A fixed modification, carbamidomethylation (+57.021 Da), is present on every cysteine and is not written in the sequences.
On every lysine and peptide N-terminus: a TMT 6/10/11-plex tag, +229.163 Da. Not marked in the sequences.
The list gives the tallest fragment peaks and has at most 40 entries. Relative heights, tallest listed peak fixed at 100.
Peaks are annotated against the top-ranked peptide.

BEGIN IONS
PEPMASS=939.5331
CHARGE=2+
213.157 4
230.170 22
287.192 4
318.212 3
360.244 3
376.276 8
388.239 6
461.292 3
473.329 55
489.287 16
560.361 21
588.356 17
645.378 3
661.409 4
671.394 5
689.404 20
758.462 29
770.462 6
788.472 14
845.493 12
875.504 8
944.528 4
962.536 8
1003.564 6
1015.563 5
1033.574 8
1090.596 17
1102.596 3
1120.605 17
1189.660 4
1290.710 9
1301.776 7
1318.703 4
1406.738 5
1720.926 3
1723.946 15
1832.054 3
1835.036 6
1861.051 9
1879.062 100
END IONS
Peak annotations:
y1 +K: 376.276
y2 +P: 473.329
y3 +S: 560.361
y4 +T: 661.409
y5 +P: 758.462
y6 +S: 845.493
y8 +SA: 1003.564
y9 +S: 1090.596
y10 +V: 1189.660
y11 +T: 1290.710
b1 +G: 287.192
b2 +T: 388.239
b3 +T: 489.287
b4 +V: 588.356
b5 +T: 689.404
b6 +V: 788.472
b7 +S: 875.504
b8 +S: 962.536
b9 +A: 1033.574
b10 +S: 1120.605
b12 +PT: 1318.703
b5-H2O: 671.394
b6-H2O: 770.462
b8-H2O: 944.528
b9-H2O: 1015.563
b10-H2O: 1102.596
a2: 360.244
a3: 461.292
intact tag: 230.170
Putative peptide: GTTVTVSSASPTSPK
Match confidence: 99%
Molecular formula: C75[13C]8H142N18[15N]2O28
Intensity explained: 68%
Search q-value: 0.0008
Taxon: Homo sapiens
Measured neutral mass: 1877.052 Da

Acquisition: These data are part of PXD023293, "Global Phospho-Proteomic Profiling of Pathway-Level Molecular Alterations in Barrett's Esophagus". Taxon: Homo sapiens. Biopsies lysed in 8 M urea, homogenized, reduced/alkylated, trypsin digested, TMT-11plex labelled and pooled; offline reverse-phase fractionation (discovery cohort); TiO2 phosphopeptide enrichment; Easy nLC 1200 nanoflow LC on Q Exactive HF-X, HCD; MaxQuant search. Conditions of this sample: material: esophageal biopsy; multiplexed: Barrett's esophagus, paired adjacent normal and non-Barrett's control biopsies. Digestion was done with trypsin. The experiment used Q Exactive HF-X as its mass spectrometer. Fragments with a clear isotope pattern were recalculated as singly charged ions.